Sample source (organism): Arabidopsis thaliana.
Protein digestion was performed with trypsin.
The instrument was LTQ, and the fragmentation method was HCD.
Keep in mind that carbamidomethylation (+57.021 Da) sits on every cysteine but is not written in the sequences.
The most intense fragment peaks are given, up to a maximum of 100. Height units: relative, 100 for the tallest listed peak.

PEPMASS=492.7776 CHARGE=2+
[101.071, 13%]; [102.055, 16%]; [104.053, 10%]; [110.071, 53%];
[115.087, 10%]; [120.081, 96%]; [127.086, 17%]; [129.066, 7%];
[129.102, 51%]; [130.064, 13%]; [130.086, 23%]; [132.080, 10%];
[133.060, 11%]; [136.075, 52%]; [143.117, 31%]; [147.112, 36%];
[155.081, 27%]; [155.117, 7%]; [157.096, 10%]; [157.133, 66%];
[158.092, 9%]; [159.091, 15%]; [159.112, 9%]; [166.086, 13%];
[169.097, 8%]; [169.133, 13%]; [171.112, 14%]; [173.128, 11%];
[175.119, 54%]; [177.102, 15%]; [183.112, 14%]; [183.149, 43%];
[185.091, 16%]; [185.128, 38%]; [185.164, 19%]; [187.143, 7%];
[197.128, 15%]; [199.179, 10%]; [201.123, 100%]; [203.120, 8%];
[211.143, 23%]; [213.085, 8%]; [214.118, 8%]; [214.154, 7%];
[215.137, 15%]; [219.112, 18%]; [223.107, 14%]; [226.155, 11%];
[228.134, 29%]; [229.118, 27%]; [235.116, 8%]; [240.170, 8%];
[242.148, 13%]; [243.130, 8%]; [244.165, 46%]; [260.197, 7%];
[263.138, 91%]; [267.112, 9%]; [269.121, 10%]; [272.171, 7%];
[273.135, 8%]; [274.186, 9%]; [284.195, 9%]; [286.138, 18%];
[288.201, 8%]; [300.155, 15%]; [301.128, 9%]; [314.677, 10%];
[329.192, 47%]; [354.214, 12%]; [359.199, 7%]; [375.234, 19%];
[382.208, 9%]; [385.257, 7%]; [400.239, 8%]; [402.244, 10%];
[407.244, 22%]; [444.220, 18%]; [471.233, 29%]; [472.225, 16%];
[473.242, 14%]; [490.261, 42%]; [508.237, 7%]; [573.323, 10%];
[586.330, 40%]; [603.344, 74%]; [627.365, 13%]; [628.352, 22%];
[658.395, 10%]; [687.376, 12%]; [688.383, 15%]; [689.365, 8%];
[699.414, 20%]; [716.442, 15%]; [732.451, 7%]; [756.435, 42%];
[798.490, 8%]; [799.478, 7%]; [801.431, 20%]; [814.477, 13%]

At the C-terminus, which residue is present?
R, arginine.

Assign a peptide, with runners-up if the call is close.
GGGPILDSLR 99%

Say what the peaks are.
158.092 -> y1-NH3+; 175.119 -> y1+; 269.121 -> b4+; 288.201 -> y2+; 354.214 -> a5+; 375.234 -> y3+; 382.208 -> b5+; 407.244 -> y7++; 490.261 -> y4+; 603.344 -> y5+

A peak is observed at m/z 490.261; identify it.
The annotation at m/z 490.261 is y4+, which stands for the last 4 residues (DSLR), charge 1+.

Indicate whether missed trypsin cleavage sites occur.
None present.